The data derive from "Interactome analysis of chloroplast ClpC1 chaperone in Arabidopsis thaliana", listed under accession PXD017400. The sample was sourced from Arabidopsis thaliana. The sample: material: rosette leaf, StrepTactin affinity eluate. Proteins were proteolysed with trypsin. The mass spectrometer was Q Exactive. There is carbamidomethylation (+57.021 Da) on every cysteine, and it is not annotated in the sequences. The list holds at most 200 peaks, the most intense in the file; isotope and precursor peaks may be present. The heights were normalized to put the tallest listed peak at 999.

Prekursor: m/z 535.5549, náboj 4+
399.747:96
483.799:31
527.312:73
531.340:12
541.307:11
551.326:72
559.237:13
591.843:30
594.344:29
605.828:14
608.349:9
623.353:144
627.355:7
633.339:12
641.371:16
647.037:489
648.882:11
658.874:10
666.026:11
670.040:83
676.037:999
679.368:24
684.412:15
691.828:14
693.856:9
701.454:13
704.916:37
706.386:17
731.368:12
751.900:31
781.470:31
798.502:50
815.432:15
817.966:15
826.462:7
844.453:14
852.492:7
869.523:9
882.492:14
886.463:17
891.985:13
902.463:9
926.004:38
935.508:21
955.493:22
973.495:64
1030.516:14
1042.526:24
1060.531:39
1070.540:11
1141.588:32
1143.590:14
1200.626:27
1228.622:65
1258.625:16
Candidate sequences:
1. ISASESRLIESPAPGIISRR | confident
Chemical formula: C91H159N29O30 | Error: +4.5 ppm | Intensity explained: 76% | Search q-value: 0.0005 | From protein: ATP synthase subunit alpha, chloroplastic (atpA, P56757) | Protein positions: 122-141 | Neutral mass: 2138.190 Da | Order taken from the database: S6-R7, G15-I16, I17-R20
Explained peaks: 399.747: y7^2+ | 483.799: y9^2+ | 527.312: y10^2+ | 531.340: y4 | 551.326: y15^3+ | 591.843: y11^2+ | 594.344: y16^3+ | 623.353: y17^3+ | 647.037: y18^3+ | 676.037: y19^3+ | 684.412: y6-NH3 | 701.454: y6 | 704.916: y13^2+ | 731.368: b7 | 781.470: y7-NH3 | 798.502: y7 | 817.966: y15-NH3^2+ | 826.462: b8-H2O | 844.453: b8 | 869.523: y8 | 882.492: y16-NH3^2+ | 926.004: y17-NH3^2+